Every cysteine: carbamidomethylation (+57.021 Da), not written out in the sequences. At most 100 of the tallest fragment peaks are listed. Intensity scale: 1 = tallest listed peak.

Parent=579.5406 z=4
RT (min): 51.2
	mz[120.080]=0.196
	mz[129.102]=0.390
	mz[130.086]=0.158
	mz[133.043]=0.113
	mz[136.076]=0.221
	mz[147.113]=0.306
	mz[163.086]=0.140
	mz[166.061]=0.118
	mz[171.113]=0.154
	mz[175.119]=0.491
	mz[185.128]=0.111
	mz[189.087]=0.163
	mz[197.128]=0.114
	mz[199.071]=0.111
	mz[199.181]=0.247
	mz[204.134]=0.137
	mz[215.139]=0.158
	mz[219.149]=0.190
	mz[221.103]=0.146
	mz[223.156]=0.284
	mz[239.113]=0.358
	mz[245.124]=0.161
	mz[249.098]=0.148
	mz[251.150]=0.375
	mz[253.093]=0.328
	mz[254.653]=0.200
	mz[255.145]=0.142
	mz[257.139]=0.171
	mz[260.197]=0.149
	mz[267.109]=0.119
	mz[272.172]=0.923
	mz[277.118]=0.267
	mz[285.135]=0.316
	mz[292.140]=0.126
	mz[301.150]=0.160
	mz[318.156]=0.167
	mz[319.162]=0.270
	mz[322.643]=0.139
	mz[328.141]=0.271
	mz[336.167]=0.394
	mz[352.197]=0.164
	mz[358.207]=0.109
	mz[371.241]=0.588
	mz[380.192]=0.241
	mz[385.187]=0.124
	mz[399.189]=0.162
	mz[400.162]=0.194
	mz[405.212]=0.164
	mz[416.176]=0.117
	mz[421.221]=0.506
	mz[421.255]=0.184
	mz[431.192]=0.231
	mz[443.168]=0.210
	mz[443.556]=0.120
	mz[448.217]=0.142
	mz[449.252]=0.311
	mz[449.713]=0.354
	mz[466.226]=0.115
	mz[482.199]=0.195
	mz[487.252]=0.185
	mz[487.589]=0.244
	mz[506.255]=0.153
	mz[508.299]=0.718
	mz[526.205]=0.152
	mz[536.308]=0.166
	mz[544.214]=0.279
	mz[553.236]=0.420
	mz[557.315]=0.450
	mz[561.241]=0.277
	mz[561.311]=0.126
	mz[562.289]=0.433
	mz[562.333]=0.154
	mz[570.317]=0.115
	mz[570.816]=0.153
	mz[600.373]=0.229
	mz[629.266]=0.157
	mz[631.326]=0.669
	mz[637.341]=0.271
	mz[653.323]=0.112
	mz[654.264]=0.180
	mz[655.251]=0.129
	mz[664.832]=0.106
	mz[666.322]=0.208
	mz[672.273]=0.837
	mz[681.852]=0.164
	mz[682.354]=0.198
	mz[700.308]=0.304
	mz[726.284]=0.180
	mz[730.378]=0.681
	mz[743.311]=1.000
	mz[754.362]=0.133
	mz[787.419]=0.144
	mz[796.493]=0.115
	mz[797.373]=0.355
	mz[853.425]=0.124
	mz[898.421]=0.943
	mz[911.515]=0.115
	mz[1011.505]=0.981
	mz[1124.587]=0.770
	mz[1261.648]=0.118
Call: (carb)-FHDTQALPTHLITCEHVPR [confident]
Molecular formula: C101H155N31O30S | Calculated mass: 2314.1277 Da | Precursor mass error: +2.4 ppm | Matched intensity: 65% | Precursor neutral mass: 2314.133 Da | Order taken from the database: F1-H2
Identified fragments:
| m/z | ion |
|---|---|
| 120.080 | F immonium |
| 133.043 | C(cam) immonium |
| 163.086 | a1 |
| 175.119 | y1 |
| 185.128 | int. AL |
| 197.128 | int. VP |
| 215.139 | int. IT |
| 221.103 | int. TH-H2O |
| 223.156 | int. HL-CO |
| 239.113 | int. TH |
| 249.098 | int. EH-H2O |
| 251.150 | int. HL |
| 253.093 | int. HD |
| 254.653 | y4++ |
| 255.145 | y2-NH3 |
| 267.109 | int. EH |
| 272.172 | y2 |
| 301.150 | int. TQA |
| 318.156 | int. PTH-H2O |
| 328.141 | b2 |
| 336.167 | int. PTH |
| 352.197 | int. THL |
| 371.241 | y3 |
| 399.189 | y6++ |
| 416.176 | int. DTQA |
| 421.221 | y10+++ |
| 443.168 | b3 |
| 449.252 | int. LPTH |
| 449.713 | y7++ |
| 482.199 | int. HDTQ |
| 487.252 | y12+++ |
| 487.589 | y12+++ M+1 |
| 506.255 | y8++ |
| 508.299 | y4 |
| 526.205 | b4-H2O |
| 544.214 | b4 |
| 562.333 | int. PTHLI |
| 631.326 | y10++ |
| 637.341 | y5 |
| 654.264 | b5-H2O |
| 655.251 | b5-NH3 |
| 672.273 | b5 |
| 681.852 | y11++ |
| 682.354 | y11++ M+1 |
| 726.284 | b6-NH3 |
| 730.378 | y12++ |
| 743.311 | b6 |
| 797.373 | y6 |
| 898.421 | y7 |
| 1011.505 | y8 |
| 1124.587 | y9 |
| 1261.648 | y10 |

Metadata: Material from Homo sapiens was analysed. The fragmentation method was HCD.